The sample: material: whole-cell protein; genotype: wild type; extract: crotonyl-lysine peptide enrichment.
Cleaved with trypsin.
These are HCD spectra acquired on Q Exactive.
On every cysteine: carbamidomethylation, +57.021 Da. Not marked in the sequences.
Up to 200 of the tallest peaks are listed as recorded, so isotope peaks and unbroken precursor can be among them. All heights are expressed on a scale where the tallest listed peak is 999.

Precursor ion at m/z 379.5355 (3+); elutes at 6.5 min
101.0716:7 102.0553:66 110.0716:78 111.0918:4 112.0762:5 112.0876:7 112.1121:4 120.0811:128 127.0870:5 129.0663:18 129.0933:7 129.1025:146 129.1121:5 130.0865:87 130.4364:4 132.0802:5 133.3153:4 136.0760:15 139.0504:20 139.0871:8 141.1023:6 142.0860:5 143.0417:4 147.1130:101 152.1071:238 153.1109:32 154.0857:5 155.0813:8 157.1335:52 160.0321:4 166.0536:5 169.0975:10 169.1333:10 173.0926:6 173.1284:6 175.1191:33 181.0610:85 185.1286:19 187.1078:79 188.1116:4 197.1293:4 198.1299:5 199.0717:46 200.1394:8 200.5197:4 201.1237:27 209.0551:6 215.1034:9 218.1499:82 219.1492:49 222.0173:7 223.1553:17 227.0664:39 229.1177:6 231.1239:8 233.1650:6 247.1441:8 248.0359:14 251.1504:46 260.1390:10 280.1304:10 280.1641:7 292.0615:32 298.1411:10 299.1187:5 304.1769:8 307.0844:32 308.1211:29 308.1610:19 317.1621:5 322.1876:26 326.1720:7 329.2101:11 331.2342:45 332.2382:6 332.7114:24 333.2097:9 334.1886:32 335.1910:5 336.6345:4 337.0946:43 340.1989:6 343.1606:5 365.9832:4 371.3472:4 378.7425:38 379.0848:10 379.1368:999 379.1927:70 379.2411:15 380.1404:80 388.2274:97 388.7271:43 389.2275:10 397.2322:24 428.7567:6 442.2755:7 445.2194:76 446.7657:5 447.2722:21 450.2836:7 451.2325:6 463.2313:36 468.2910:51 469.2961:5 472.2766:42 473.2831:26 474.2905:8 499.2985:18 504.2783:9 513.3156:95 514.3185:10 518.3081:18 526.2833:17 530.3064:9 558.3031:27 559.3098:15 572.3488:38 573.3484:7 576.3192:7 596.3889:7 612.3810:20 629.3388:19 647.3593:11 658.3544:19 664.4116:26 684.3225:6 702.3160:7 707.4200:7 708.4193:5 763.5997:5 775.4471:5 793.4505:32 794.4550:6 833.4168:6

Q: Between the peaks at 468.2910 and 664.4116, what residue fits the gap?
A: The residue matching the gap of 196.1206 is lysine (K) with crotonylation, residue mass 196.1212.

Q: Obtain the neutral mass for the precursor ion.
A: The expression (m/z − 1.00728) × 3 evaluates to 1135.585 Da.

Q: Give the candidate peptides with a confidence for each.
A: EDVEK[+68.0262]HLAK
Conf.: confident

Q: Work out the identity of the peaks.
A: 129.1025 is y1-H2O, 147.1130 is y1, 388.2274 is y6-H2O²⁺, 130.0865 is y1-NH3, 218.1499 is y2, 110.0716 is immonium H, 445.2194 is int EK[+68.0262]H-H2O, 102.0553 is a1, 468.2910 is y4, 331.2342 is y3, 388.7271 is y6-H2O²⁺+i, 227.0664 is b2-H2O, 463.2313 is int EK[+68.0262]H, 793.4505 is y6, 201.1237 is y2-NH3, 322.1876 is int HLA, 664.4116 is y5, 332.7114 is y5²⁺, 397.2322 is y6²⁺, 447.2722 is int K[+68.0262]HL, 518.3081 is int K[+68.0262]HLA, 389.2275 is y6-H2O²⁺+2i, 504.2783 is y8²⁺, 333.2097 is y5²⁺+i, 200.1394 is y2-H2O, 450.2836 is y4-H2O, 794.4550 is y6+i, 332.2382 is y3+i, 446.7657 is y7²⁺, 775.4471 is y6-H2O, 469.2961 is y4+i

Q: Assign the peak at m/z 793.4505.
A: Ion y6 is the peak at m/z 793.4505: the last 6 residues (EKHLAK), charge 1+.

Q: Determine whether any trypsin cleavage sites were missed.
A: Count: 0.

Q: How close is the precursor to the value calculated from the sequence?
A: Theoretical m/z = 379.5364, thus error = -2.3 ppm.